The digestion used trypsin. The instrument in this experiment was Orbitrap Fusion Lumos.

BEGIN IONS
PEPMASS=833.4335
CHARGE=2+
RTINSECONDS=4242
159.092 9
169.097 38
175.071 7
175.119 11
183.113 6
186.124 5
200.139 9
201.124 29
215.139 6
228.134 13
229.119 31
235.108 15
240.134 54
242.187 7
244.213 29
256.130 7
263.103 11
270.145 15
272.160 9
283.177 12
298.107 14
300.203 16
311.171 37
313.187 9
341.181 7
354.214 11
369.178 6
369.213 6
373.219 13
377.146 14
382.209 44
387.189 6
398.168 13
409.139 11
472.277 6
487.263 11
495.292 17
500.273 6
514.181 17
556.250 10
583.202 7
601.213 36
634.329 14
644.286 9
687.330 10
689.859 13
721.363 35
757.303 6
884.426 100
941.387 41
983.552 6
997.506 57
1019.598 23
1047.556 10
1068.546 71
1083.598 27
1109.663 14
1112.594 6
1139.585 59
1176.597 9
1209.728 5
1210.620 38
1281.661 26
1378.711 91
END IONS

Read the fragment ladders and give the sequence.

The neutral mass is 1664.852 Da for the 2+ precursor at m/z 833.4335.

Start at 19.018 (water plus a proton) and follow the y series from the C-terminus:
y1 175.119: +156.101 = R
y3 373.219: +198.100 = a gap that may be P + T (this step gives no order)
y4 487.263: +114.044 = N
y5 634.329: +147.066 = F
y6 721.363: +87.034 = S
y7 884.426: +163.063 = Y
y8 997.506: +113.080 = L/I
y9 1068.546: +71.040 = A
y10 1139.585: +71.039 = A
y11 1210.620: +71.035 = A
y12 1281.661: +71.041 = A
y13 1378.711: +97.050 = P
What is left from the last y ion to MH+: 287.15 = a gap that may be M + R (this step gives no order)

That gives <287.15>PAAAALYSFN<198.100>R; these steps do not settle the rest. Leu and Ile weigh the same, so both are written L.

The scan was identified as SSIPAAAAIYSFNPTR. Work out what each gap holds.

Gap 287.15 -> SSI (287.148)
Gap 198.100 -> PT (198.100)
Total: 1664.852 Da calculated, 1664.852 Da from the precursor.

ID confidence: 99%
Assignments: 169.097 (internal PA) | 175.071 (b2) | 175.119 (y1) | 183.113 (internal SI-H2O) | 201.124 (internal SI) | 235.108 (internal SF) | 240.134 (internal PAA) | 270.145 (b3-H2O) | 311.171 (internal PAAA) | 369.213 (internal SIPA) | 373.219 (y3) | 382.209 (internal PAAAA) | 398.168 (internal YSF) | 487.263 (y4) | 495.292 (internal PAAAAI) | 634.329 (y5) | 689.859 (y13++) | 721.363 (y6) | 884.426 (y7) | 997.506 (y8) | 1068.546 (y9) | 1139.585 (y10) | 1210.620 (y11) | 1281.661 (y12) | 1378.711 (y13)